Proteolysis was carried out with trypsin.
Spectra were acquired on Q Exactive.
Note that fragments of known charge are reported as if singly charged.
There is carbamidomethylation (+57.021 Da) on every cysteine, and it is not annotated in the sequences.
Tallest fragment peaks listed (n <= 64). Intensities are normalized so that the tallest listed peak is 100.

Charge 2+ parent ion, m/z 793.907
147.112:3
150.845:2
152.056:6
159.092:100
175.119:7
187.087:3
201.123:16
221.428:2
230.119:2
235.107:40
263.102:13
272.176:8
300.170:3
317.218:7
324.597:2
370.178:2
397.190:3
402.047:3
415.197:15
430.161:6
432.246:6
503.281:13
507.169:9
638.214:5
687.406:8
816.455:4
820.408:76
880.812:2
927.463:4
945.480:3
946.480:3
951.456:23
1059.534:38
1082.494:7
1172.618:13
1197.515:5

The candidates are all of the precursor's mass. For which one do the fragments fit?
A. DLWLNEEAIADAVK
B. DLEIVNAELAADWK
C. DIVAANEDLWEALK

A; DLWLNEEAIADAVK. b and y ions matched: 10 for A, 1 for B and 1 for C.

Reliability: firm
Peak annotations: y1 at 147.112 | y3 at 317.218 | y4 at 432.246 | y5 at 503.281 | y7 at 687.406 | y8 at 816.455 | y9 at 945.480 | y10 at 1059.534 | y11 at 1172.618 | b3 at 415.197 | y9-H2O at 927.463 | b3-H2O at 397.190 | a2 at 201.123 | internal LW-CO at 272.176 | internal LW at 300.170 | W immonium at 159.092 | y9 isotope at 946.480